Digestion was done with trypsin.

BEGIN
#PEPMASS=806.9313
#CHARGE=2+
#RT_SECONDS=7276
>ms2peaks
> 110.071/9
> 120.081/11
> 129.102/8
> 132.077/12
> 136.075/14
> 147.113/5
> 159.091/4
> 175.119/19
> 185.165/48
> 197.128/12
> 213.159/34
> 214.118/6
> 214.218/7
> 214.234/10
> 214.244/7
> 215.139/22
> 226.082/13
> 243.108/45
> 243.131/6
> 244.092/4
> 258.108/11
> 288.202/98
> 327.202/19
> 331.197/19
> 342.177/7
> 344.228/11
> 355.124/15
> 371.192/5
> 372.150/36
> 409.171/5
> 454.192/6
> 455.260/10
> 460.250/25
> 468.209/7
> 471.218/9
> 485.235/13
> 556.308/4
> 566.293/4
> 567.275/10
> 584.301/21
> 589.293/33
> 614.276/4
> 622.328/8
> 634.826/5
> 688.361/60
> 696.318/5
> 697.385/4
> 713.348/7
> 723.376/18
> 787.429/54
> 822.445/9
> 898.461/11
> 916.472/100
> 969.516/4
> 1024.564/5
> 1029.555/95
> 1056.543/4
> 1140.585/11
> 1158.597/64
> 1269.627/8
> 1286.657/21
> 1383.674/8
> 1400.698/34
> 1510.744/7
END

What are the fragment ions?
916.47 y8; 288.20 y2; 1029.56 y9; 1158.60 y10; 688.36 y6; 787.43 y7; 185.17 a2; 243.11 internal NQ; 372.15 internal NQE; 1400.70 y12; 213.16 b2; 589.29 y5; 460.25 y4; 215.14 internal EI-CO; 1286.66 y11; 584.30 b5; 175.12 y1; 327.20 b3; 485.24 internal NQEI; 898.46 y8-H2O; 1140.59 y10-H2O; 258.11 internal QE; 455.26 b4; 567.28 b5-NH3; 471.22 internal VNQE; 1383.67 y12-NH3; 1269.63 y11-NH3; 342.18 internal VNQ; 243.13 internal EI; 214.12 internal VN; 634.83 y11-H2O^2; 371.19 internal QEI; 1024.56 b9; 697.39 b6; 556.31 a5; 566.29 b5-H2O

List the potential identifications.
1) IVNQEIEVVEGDIR: very strong, 99%

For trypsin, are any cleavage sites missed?
There are none.

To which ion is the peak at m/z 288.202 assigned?
The ion observed at m/z 288.202 is y2. It represents the last 2 residues (IR), charge 1+.